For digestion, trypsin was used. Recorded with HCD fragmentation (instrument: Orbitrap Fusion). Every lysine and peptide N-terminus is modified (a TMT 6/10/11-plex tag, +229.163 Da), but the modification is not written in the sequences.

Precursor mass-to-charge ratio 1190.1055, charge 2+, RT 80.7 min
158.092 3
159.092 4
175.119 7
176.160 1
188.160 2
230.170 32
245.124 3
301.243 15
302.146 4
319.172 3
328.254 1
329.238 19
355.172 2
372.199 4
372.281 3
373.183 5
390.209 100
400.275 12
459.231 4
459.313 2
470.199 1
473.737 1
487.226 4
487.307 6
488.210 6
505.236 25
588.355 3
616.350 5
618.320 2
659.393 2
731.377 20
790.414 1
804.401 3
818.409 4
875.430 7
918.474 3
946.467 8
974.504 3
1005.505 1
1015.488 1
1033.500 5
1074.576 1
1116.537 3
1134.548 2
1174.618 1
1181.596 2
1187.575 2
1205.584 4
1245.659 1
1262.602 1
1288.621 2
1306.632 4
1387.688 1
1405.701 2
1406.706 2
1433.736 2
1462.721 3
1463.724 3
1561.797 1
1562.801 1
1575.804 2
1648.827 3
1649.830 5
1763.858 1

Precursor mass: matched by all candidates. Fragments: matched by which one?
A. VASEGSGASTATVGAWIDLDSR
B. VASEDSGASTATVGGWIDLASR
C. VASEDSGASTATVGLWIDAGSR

The answer is C, VASEDSGASTATVGLWIDAGSR. Counting the matched b and y ions gives 7 for A, 22 for B and 28 for C.

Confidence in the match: confident
Assignments:
175.119	y1
319.172	y3
390.209	y4
505.236	y5
618.320	y6
804.401	y7
974.504	y9
1174.618	y11
1245.659	y12
1433.736	y14
1561.797	y16
1648.827	y17
1763.858	y18
329.238	b1
400.275	b2
487.307	b3
616.350	b4
731.377	b5
818.409	b6
875.430	b7
946.467	b8
1033.500	b9
1134.548	b10
1205.584	b11
1306.632	b12
1405.701	b13
1462.721	b14
1575.804	b15
158.092	y1-17
245.124	y2-17
302.146	y3-17
372.199	y4-18
373.183	y4-17
487.226	y5-18
488.210	y5-17
1015.488	b9-18
1116.537	b10-18
1187.575	b11-18
1288.621	b12-18
1387.688	b13-18
301.243	a1
372.281	a2
459.313	a3
588.355	a4
790.414	a6
918.474	a8
1005.505	a9
1181.596	parent-17^2+
159.092	imm W
230.170	cleaved tag
1406.706	b13 isotope
1463.724	b14 isotope
1562.801	y16 isotope
1649.830	y17 isotope